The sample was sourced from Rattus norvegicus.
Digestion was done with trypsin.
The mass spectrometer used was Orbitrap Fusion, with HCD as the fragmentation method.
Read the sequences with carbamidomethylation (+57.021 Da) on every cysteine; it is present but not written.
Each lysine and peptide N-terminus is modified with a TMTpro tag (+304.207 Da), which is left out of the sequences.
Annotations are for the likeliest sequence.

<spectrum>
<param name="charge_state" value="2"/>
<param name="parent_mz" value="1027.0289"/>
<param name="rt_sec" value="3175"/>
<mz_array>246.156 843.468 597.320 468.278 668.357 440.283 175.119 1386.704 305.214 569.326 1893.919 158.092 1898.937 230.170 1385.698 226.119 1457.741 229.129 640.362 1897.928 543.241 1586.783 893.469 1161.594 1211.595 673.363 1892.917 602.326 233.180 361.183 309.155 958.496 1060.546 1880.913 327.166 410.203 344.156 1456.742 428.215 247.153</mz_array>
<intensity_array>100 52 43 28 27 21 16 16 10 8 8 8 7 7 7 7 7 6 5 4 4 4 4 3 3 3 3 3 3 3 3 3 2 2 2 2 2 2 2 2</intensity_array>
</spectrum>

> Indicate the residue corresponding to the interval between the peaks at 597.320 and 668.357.
The spacing comes out at 71.037. That corresponds to alanine (A), residue mass 71.037.

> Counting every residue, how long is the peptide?
The peptide has 17 residues.

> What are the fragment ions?
158.092 (y(1)-NH3) | 175.119 (y(1)) | 226.119 (internal-PQ) | 229.129 (y(2)-NH3) | 246.156 (y(2)) | 305.214 (tag ion) | 309.155 (internal-PQT-H2O) | 327.166 (internal-PQT) | 344.156 (y(3)-NH3) | 361.183 (y(3)) | 428.215 (internal-PQTT) | 440.283 (a(1)) | 468.278 (b(1)) | 543.241 (internal-PQTTD) | 569.326 (a(2)) | 597.320 (b(2)) | 602.326 (y(6)) | 640.362 (a(3)) | 668.357 (b(3)) | 673.363 (y(7)) | 843.468 (y(9)) | 893.469 (b(5)) | 958.496 (y(10)) | 1385.698 (y(14)) | 1456.742 (y(15))

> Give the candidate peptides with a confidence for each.
1. YEAPQTTDGLAGALDAR (prob. 99%)

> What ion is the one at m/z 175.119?
m/z 175.119, ion y(1), the last residue (R), charge 1+.

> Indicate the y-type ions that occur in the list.
y1, y2, y3, y6, y7, y9, y10, y14 and y15.